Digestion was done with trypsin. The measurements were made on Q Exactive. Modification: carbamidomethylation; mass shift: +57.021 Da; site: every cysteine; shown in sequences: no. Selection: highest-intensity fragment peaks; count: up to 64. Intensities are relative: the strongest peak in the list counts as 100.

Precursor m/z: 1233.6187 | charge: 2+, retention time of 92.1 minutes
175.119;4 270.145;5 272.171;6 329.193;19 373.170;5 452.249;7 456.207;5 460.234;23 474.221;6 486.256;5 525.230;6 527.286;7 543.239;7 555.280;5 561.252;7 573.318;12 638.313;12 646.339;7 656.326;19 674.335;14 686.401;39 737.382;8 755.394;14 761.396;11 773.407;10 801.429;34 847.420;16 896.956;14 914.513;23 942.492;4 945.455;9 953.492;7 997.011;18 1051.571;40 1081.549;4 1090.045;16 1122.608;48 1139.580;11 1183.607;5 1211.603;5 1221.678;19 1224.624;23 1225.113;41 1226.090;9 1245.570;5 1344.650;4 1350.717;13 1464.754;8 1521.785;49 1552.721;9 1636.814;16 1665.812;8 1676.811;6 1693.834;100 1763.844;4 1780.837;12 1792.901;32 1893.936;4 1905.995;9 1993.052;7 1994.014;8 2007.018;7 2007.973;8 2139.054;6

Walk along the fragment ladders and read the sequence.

Neutral precursor mass: 2465.223 Da, from m/z 1233.6187 at charge 2+.

Here is the y series, read from the C-terminus and starting from water plus a proton (19.018):
y1 175.119: +156.101 = R
y2 272.171: +97.052 = P
y3 329.193: +57.022 = G
y4 460.234: +131.041 = M
y5 573.318: +113.084 = L/I
y6 686.401: +113.083 = L/I
y7 801.429: +115.028 = D
y8 914.513: +113.084 = L/I
y9 1051.571: +137.058 = H
y10 1122.608: +71.037 = A
y11 1221.678: +99.070 = V
y12 1350.717: +129.039 = E
y13 1464.754: +114.037 = N
y14 1521.785: +57.031 = G
y15 1636.814: +115.029 = D
y16 1693.834: +57.020 = G
y17 1792.901: +99.067 = V
y18 1905.995: +113.094 = L/I
Going from the last y ion to the whole peptide (MH+): 560.24 = unidentified residues

b ions, from the N-terminus, starting at a proton (1.007):
b? 474.221: +473.214 = unidentified residues
b? 561.252: +87.031 = S
b? 674.335: +113.083 = L/I
b? 773.407: +99.072 = V
b? 945.455: +172.048 = a gap consistent with D + G
b? 1245.570: +300.115 = a gap consistent with H + Y, or N + W
b? 1552.721: +307.151 = unidentified residues
b? 1665.812: +113.091 = L/I
b? 1780.837: +115.025 = D
b? 1893.936: +113.099 = L/I
b? 2007.018: +113.082 = L/I

Sequence with mass gaps: <gap 473.214>SLVGDGNEVAHLDLLMGPR. L = Leu or Ile.

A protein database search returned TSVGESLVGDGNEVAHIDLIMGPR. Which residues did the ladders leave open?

473.214 Da is TSVGE, whose residues add up to 473.212.
The peptide's calculated mass is 2465.222 Da.

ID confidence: 0.99
Annotation:
y1+ 175.119
b3-H2O+ 270.145
y2+ 272.171
y3+ 329.193
internal SVGE 373.170
b5-H2O+ 456.207
y4+ 460.234
b5+ 474.221
b6-H2O+ 543.239
b6+ 561.252
y5+ 573.318
a7+ 646.339
b7-H2O+ 656.326
b7+ 674.335
y6+ 686.401
b8-H2O+ 755.394
y14++ 761.396
b8+ 773.407
y7+ 801.429
y16++ 847.420
y17++ 896.956
y8+ 914.513
b10+ 945.455
y18++ 953.492
y19++ 997.011
y9+ 1051.571
y21++ 1090.045
y10+ 1122.608
y22++ 1139.580
y11+ 1221.678
precursor-H2O++ 1224.624
precursor-NH3++ 1225.113
b13+ 1245.570
y12+ 1350.717
y13+ 1464.754
y14+ 1521.785
b16+ 1552.721
y15+ 1636.814
b17+ 1665.812
y16-NH3+ 1676.811
y16+ 1693.834
b18+ 1780.837
y17+ 1792.901
b19+ 1893.936
y18+ 1905.995
b20+ 2007.018